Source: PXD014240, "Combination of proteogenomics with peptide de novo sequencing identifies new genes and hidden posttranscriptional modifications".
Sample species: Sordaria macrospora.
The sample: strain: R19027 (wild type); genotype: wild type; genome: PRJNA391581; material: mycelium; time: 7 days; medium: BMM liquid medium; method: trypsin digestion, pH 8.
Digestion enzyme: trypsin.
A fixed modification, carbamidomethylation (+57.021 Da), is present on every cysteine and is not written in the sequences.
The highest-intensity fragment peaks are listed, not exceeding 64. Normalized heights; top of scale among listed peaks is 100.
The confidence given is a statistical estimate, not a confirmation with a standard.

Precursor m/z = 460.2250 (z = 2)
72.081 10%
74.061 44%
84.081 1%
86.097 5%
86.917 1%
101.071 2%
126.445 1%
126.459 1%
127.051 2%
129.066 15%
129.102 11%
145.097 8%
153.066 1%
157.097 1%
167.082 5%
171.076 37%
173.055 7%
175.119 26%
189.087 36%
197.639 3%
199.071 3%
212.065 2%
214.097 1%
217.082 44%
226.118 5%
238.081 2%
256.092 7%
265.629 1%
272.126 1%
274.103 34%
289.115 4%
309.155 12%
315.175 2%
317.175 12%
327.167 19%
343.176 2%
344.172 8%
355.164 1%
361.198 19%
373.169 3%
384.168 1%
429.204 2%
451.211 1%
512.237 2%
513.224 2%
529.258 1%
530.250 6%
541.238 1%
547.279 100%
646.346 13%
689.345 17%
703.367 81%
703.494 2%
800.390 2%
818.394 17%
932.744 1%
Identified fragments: 72.081 [immonium V], 74.061 [a1], 129.102 [int. GV-CO], 157.097 [int. GV], 173.055 [int. DG], 175.119 [y1], 189.087 [a2], 199.071 [b2-H2O], 217.082 [b2], 256.092 [b3-H2O], 272.126 [int. DGV], 274.103 [b3], 343.176 [int. GVW], 344.172 [y2-NH3], 355.164 [b4-H2O], 361.198 [y2], 373.169 [b4], 529.258 [int. GVWW], 530.250 [y3-NH3], 541.238 [b5-H2O], 547.279 [y3], 646.346 [y4], 703.367 [y5], 800.390 [y6-H2O], 818.394 [y6]
Assignment: TDGVWWR (high)
PTMs: none
Explained intensity: 74%
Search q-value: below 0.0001
Species: Sordaria macrospora
Measured neutral mass: 918.435 Da